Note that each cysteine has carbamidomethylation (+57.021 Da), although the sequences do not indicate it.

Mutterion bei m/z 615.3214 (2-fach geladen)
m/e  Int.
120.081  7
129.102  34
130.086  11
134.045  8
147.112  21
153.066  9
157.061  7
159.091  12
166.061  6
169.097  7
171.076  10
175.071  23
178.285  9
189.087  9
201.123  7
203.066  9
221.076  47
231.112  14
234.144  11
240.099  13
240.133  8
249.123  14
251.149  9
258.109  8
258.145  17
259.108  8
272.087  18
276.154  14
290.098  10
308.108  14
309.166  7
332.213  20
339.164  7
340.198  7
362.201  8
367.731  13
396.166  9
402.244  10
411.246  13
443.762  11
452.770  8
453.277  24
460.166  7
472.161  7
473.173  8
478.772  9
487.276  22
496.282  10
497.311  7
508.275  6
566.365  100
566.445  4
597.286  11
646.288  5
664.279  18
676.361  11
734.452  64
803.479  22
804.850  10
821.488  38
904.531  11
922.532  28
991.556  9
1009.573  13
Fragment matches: 566.365 [b4], 734.452 [b6], 221.076 [y2], 821.488 [b7], 922.532 [b8], 453.277 [b3], 175.071 [internal SS], 803.479 [b7-H2O], 332.213 [b5(2+)], 664.279 [y7], 308.108 [y3], 1009.573 [b9], 411.246 [b7(2+)], 367.731 [b6(2+)], 904.531 [b8-H2O], 496.282 [b9-H2O(2+)], 290.098 [y3-H2O], 171.076 [internal ST-H2O], 402.244 [b7-H2O(2+)], 203.066 [y2-H2O], 189.087 [internal ST], 991.556 [b9-H2O], 134.045 [y1], 452.770 [b8-H2O(2+)], 157.061 [internal SS-H2O], 340.198 [b2], 169.097 [internal PA]
Assignment: PK(+114.04)LIPASTSSD
Confidence: 99%
PTMs: a diglycine remnant of ubiquitin on K2 | Formula: C52H88N14O20 | Mass error: -1.4 ppm | Bonds covered: 9 of 10

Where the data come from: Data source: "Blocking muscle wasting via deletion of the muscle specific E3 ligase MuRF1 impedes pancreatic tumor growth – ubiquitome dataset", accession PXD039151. Sample origin: Mus musculus. Protease for the digest: trypsin. Mass spectrometer: Orbitrap Fusion Lumos. Fragmentation method: HCD.